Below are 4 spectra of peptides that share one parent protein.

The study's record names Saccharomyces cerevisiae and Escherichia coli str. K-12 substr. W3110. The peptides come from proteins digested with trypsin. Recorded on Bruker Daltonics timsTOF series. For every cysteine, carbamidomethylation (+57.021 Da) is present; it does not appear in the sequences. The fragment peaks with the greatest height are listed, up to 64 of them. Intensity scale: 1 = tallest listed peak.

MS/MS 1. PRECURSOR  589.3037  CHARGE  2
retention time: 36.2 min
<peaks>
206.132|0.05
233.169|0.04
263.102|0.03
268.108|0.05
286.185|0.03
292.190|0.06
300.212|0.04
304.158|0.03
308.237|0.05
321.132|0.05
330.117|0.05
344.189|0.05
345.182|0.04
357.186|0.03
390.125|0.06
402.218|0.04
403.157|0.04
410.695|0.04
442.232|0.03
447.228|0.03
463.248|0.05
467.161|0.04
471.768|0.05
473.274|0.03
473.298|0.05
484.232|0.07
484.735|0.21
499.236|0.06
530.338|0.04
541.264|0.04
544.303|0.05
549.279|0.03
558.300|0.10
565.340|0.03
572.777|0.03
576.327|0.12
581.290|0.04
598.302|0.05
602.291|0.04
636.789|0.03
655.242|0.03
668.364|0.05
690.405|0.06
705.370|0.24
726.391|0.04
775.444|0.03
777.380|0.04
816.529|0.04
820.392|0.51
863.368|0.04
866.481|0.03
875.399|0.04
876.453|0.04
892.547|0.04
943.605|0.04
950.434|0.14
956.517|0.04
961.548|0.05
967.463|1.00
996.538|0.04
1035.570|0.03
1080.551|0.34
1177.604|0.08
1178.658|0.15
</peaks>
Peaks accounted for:
- 967.463: y7
- 820.392: y6
- 1080.551: y8
- 705.370: y5
- 950.434: y7-17
- 576.327: y4
- 1177.604: parent
- 484.232: y7^2
- 463.248: y3
- 344.189: y5-18^2
- 410.695: y6^2
- 875.399: b7
- 402.218: int LCK
- 602.291: b5
- 286.185: y2-17
- 263.102: int FD
Candidate: PLFDELCKR (0.99)

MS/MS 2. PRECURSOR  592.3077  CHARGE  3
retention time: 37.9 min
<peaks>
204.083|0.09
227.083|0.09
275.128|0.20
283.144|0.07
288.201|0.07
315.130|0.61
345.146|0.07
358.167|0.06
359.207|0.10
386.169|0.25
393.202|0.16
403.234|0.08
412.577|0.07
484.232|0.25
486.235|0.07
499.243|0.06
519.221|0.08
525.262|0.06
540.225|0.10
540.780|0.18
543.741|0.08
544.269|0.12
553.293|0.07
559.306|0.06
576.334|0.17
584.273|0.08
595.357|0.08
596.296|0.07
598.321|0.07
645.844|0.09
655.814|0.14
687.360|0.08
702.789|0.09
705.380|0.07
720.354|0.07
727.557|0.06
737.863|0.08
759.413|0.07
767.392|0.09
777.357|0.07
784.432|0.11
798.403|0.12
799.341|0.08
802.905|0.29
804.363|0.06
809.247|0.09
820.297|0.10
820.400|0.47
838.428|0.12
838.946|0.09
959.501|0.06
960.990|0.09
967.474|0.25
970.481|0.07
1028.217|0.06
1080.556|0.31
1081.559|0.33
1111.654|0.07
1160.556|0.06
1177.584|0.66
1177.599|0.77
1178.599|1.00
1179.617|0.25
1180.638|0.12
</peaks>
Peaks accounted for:
- 1178.599: y9 M+1
- 1177.599: y9
- 315.130: int ADQ
- 820.400: y6
- 1081.559: y8 M+1
- 1080.556: y8
- 802.905: y13^2
- 967.474: y7
- 386.169: int AADQ
- 484.232: y7^2
- 540.780: y8^2
- 576.334: y4
- 838.428: y14^2
- 645.844: y10^2
- 767.392: y12^2
- 687.360: y5-18
- 598.321: b6
- 705.380: y5
- 1160.556: y9-17
- 559.306: y4-17
Candidate: VAADQLPLFDELCKR (0.99)

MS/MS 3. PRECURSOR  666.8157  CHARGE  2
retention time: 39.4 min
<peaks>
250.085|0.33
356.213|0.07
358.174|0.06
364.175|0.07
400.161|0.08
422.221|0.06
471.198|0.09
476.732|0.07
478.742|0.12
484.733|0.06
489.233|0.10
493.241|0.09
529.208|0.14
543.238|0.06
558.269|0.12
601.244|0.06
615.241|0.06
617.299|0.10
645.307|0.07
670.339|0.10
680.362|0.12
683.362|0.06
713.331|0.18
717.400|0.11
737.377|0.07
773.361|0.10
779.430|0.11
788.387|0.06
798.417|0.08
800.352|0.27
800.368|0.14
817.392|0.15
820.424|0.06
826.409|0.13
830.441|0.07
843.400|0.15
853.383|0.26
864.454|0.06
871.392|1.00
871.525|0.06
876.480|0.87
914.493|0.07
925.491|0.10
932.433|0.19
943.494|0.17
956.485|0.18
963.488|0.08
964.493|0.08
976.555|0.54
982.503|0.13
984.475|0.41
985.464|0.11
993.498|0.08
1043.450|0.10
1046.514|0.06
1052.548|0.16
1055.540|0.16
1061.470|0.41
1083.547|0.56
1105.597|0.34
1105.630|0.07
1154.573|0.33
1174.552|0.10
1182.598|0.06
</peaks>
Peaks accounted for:
- 871.392: b8
- 1083.547: b10
- 984.475: b9
- 1061.470: y9
- 250.085: y2
- 1154.573: b11
- 800.352: b7
- 853.383: b8-18
- 932.433: y8
- 956.485: a9
- 817.392: y7
- 843.400: a8
- 1174.552: y10
- 1043.450: y9-18
- 670.339: y6
- 471.198: int DFHA
- 400.161: int DFH
Candidate: TGLEDFHALVAC (0.99)

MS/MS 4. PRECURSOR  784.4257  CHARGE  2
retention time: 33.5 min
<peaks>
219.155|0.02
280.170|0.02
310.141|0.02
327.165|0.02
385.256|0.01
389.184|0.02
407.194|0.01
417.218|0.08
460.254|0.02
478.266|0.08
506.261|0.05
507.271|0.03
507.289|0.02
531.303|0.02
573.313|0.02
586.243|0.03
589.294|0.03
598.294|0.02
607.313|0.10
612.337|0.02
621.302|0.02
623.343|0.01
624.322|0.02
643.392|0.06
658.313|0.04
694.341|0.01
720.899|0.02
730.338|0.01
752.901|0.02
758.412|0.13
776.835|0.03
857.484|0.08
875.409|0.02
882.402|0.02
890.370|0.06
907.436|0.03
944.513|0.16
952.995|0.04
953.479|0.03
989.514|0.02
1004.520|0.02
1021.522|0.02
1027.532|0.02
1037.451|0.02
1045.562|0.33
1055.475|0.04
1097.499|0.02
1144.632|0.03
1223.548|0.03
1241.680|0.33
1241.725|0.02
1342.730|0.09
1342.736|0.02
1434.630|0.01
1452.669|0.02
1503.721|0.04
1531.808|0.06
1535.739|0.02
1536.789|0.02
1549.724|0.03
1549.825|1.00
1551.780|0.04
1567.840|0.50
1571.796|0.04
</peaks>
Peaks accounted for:
- 1567.840: parent
- 1241.680: y12
- 1045.562: y10
- 944.513: y9
- 758.412: y7
- 607.313: b6-17
- 1342.730: y13
- 417.218: y4
- 857.484: y8
- 643.392: y6
- 506.261: b5-17
- 1144.632: y11
- 310.141: b3-17
- 327.165: b3
- 612.337: y12-18^2
- 1021.522: b10-17
- 694.341: b7-17
- 407.194: b4-17
Candidate: QPTPVTSVDLLGQGR (0.99)

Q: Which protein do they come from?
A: Phosphoribosylformylglycinamidine synthase (purL, Q8XA46, Escherichia coli).

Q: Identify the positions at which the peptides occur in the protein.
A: QPTPVTSVDLLGQGR (154-168), VAADQLPLFDELCKR (555-569), PLFDELCKR (561-569), TGLEDFHALVAC (1080-1091).

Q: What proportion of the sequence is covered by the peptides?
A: The peptides cover 42 of the 1295 residues, i.e. 3%.